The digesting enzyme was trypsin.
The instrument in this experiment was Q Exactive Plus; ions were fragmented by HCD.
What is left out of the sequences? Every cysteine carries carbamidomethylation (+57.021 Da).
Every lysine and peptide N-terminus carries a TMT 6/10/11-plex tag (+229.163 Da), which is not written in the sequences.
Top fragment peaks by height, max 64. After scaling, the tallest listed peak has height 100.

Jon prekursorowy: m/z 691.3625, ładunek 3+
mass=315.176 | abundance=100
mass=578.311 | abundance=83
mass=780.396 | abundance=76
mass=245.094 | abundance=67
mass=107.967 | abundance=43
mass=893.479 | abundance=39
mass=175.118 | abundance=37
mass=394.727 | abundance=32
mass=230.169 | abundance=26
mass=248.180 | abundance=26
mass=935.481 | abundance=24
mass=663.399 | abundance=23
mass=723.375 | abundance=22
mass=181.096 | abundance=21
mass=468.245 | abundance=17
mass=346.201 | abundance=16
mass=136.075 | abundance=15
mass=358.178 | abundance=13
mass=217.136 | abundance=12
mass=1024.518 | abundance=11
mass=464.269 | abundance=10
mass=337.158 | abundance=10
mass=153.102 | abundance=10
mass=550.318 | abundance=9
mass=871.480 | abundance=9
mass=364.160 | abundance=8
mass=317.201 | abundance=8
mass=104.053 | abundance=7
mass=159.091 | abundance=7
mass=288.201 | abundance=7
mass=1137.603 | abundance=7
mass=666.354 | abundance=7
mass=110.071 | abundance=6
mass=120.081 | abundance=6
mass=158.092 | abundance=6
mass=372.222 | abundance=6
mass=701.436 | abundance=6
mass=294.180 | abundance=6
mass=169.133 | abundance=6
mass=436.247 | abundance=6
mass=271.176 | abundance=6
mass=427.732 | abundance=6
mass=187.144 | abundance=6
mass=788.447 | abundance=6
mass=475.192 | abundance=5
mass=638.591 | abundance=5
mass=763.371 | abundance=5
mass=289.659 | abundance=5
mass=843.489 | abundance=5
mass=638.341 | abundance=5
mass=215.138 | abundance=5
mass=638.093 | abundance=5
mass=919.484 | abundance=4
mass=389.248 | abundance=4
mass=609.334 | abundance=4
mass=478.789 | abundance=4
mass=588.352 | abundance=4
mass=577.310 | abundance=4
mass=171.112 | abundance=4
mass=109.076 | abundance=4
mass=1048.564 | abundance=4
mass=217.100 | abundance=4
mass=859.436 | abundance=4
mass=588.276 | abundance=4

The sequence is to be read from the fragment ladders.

In neutral form, the 3+ precursor at m/z 691.3625 has a mass of 2071.066 Da.

y ladder, read from the C-terminal end, beginning with water plus a proton (19.018):
y1 175.118: +156.100 = R
y2 288.201: +113.083 = L/I
y3 389.248: +101.047 = T
y5 609.334: +220.086 = a gap that could be G + Y
y6 666.354: +57.020 = G
y7 723.375: +57.021 = G
y8 780.396: +57.021 = G
y9 893.479: +113.083 = L/I
y10 1024.518: +131.039 = M
y11 1137.603: +113.085 = L/I
Taking the last y ion from MH+ leaves 934.47 = an unread stretch

b series from the N-terminal end, starting value H+ (1.007):
b1 317.201: +316.194 = S with the terminal +229.16
b2 464.269: +147.068 = F
b3 578.311: +114.042 = N
b5 788.447: +210.136 = a gap that could be L/I + P
b6 935.481: +147.034 = M(+15.99)
b7 1048.564: +113.083 = L/I

What the steps support is SFN<210.136>M[+15.9949]LMLGGG<220.086>TLR; they leave the rest open. Read L as L or I.

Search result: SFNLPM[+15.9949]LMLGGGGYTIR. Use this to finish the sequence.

Gap 210.136 -> LP (210.137)
Gap 220.086 -> GY (220.085)
The peptide's calculated mass is 2071.080 Da.

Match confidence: 0.99
Annotation:
104.053  imm M
120.081  imm F
136.075  imm Y
158.092  y1-NH3+
171.112  internal LG
175.118  y1+
187.144  internal TI-CO
215.138  internal TI
217.100  internal PM[+15.9949]-CO
230.169  whole tag
245.094  internal PM[+15.9949]
271.176  y2-NH3+
288.201  y2+
317.201  b1+
358.178  internal LPM[+15.9949]
372.222  y3-NH3+
389.248  y3+
464.269  b2+
550.318  a3+
578.311  b3+
609.334  y5+
666.354  y6+
723.375  y7+
763.371  y8-NH3+
780.396  y8+
788.447  b5+
871.480  b6-CH4SO+
893.479  y9+
935.481  b6+
1024.518  y10+
1048.564  b7+
1137.603  y11+